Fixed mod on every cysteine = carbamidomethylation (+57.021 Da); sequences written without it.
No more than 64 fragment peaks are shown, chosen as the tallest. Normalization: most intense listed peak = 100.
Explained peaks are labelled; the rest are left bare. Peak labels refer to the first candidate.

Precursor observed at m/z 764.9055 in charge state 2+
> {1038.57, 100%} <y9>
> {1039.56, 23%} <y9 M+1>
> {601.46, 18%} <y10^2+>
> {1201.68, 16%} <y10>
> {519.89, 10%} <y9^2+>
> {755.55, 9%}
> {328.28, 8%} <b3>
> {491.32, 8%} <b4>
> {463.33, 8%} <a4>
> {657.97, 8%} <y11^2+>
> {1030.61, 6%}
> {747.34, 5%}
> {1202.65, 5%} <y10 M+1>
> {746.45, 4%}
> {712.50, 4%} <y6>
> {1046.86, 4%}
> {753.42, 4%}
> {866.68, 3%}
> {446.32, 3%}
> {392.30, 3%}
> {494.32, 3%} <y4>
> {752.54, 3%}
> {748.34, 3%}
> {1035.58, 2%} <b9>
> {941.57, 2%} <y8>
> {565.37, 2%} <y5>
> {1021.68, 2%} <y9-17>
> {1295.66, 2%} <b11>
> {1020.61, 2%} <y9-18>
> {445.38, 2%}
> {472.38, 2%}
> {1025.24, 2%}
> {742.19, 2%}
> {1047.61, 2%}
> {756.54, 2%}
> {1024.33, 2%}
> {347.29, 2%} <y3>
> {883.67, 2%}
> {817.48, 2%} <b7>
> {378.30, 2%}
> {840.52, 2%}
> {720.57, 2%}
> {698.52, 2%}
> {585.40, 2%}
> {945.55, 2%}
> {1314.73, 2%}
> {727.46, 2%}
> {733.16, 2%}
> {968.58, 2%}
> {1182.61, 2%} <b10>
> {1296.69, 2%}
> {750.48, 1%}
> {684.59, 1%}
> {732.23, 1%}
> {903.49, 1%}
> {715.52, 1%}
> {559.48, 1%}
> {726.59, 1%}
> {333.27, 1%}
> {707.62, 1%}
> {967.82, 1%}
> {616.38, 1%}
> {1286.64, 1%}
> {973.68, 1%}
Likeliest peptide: VDIYPTQFAFLSK [almost certain, 99%]
Molecular formula: C74H109N15O20 | Intensity explained: 70% | Measured neutral mass: 1527.796 Da

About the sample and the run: The sample was obtained from Magallana gigas. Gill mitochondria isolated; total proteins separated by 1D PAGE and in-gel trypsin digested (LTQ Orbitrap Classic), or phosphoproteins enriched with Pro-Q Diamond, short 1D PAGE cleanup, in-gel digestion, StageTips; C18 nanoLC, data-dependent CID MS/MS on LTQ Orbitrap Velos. The sample: material: gill mitochondria; extract: phosphoprotein-enriched mitochondrial proteins. Enzymatic digestion was performed using trypsin. The method of fragmentation was CID. Low-resolution MS/MS; allow 0.5 m/z on fragment masses.